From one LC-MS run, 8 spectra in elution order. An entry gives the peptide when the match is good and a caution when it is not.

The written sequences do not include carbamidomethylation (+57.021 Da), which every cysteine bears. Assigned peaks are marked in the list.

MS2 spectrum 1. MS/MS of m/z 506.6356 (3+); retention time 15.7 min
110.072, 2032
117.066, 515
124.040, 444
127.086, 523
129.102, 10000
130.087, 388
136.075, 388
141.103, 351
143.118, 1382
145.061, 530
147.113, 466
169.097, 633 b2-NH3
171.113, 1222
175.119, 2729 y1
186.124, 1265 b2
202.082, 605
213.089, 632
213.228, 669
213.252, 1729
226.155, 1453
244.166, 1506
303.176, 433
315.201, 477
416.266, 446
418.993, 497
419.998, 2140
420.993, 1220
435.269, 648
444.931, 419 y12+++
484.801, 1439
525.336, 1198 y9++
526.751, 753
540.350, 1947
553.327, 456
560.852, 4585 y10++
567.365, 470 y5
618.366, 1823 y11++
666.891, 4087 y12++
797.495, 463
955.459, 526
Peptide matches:
  GKPDAPTKRPPVVR, 90%
Chemical formula: C67H116N22O18
Calculated monoisotopic mass: 1516.8838 Da
Precursor mass error: +0.8 ppm
Protein's organism: Dreissena polymorpha
Precursor neutral mass: 1516.885 Da

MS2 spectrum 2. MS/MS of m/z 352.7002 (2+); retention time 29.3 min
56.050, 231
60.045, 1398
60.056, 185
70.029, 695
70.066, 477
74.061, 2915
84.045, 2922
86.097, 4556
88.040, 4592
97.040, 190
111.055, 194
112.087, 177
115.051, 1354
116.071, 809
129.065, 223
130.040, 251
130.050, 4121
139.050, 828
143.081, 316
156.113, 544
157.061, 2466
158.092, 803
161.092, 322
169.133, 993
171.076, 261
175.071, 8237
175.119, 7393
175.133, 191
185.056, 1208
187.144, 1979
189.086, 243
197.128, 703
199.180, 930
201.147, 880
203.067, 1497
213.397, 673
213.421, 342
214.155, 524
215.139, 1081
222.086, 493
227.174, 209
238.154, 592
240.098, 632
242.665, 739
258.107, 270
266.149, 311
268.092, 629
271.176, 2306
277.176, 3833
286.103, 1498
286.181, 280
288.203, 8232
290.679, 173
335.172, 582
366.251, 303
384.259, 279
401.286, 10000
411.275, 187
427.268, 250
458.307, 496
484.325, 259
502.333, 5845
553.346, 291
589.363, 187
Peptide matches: not identified
Precursor neutral mass: 703.386 Da

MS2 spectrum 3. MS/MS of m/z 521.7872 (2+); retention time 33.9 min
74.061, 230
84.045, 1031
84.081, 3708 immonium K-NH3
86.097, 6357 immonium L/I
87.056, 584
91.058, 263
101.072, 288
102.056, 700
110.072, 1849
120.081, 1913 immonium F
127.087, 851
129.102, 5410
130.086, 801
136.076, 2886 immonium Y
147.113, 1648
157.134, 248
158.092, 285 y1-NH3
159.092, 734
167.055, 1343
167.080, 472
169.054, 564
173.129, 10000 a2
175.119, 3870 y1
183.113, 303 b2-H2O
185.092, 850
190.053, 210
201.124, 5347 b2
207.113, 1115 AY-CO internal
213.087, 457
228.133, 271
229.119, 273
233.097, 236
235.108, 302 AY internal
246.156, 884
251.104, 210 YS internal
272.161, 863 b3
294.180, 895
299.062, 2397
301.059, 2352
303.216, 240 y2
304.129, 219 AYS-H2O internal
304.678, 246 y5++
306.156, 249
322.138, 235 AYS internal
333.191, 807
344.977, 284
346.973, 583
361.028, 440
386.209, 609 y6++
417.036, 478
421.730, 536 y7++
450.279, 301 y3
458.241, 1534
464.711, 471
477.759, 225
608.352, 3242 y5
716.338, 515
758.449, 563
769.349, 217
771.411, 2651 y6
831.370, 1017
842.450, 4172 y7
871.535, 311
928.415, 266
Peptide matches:
  SLAYSAFKR, 75%
Precursor neutral mass: 1041.560 Da

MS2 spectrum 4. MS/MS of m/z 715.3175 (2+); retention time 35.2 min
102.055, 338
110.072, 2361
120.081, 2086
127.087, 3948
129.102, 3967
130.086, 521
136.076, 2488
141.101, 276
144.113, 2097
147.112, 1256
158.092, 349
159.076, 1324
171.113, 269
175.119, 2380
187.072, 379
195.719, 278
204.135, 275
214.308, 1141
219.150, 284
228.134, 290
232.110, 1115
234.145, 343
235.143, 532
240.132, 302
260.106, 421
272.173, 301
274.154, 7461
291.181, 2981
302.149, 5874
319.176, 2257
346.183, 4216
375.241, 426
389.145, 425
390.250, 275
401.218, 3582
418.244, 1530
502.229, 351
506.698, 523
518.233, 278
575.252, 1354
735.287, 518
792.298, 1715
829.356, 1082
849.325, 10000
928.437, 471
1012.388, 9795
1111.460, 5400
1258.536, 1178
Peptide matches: no confident match
Precursor neutral mass: 1428.620 Da

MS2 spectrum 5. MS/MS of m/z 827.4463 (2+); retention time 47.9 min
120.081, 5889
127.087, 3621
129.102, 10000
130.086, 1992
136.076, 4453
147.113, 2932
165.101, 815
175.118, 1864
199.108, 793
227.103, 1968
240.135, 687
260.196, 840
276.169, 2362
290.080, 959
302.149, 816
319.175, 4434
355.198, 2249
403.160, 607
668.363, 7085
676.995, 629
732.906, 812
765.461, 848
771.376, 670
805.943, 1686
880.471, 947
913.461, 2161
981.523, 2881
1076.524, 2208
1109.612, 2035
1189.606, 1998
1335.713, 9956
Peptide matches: no peptide assigned
Precursor neutral mass: 1652.878 Da

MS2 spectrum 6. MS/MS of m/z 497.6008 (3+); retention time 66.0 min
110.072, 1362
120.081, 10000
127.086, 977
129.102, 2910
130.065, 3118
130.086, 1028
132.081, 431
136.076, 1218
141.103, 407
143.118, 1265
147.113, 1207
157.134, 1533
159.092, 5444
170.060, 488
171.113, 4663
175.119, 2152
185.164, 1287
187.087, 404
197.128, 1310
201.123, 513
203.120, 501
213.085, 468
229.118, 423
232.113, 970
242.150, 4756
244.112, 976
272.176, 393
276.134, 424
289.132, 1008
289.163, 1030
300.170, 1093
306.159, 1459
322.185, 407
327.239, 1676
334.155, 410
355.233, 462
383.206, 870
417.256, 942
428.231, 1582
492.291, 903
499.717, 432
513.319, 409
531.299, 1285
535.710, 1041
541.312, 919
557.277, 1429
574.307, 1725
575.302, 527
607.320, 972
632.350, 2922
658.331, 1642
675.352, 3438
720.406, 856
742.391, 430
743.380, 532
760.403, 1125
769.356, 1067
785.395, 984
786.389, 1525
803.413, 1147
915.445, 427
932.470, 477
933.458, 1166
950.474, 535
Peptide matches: none found
Precursor neutral mass: 1489.781 Da

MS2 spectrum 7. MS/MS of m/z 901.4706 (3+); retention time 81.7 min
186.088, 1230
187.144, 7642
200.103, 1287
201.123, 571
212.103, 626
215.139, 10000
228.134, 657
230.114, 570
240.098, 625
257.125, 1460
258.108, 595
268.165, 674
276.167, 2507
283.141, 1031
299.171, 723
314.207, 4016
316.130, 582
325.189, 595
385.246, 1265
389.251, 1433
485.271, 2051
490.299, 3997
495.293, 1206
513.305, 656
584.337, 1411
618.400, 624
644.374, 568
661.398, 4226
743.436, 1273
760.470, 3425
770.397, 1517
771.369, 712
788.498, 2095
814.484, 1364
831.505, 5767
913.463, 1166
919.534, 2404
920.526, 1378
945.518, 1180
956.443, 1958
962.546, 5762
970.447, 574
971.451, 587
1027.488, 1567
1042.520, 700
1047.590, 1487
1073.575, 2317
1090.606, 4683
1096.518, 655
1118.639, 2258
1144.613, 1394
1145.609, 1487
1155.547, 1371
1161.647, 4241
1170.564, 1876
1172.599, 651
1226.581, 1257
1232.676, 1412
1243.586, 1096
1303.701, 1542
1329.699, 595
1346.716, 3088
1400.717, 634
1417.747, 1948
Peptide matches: no peptide assigned
Precursor neutral mass: 2701.390 Da

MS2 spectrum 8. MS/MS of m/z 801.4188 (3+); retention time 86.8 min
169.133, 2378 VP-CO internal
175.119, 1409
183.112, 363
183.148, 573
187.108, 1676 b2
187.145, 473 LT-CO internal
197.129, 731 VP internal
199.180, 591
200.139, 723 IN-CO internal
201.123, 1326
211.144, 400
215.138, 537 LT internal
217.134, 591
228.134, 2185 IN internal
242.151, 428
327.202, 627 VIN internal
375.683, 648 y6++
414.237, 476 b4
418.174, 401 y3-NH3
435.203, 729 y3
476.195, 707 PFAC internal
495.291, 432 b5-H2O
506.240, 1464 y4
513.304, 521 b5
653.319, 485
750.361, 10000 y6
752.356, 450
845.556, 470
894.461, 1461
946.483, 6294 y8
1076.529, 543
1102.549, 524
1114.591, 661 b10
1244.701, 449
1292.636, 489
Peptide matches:
  SVINVLTLNCWGVPVPFACQK, 90%
Chemical formula: C109H172N28O29S2
Calculated monoisotopic mass: 2401.2286 Da
Precursor mass error: +2.5 ppm
Protein's organism: Dreissena polymorpha
Precursor neutral mass: 2401.235 Da

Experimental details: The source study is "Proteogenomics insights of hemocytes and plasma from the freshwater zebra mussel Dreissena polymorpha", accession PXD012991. Sampled organism(s): Dreissena polymorpha. Enzyme: trypsin. Which instrument? Q Exactive.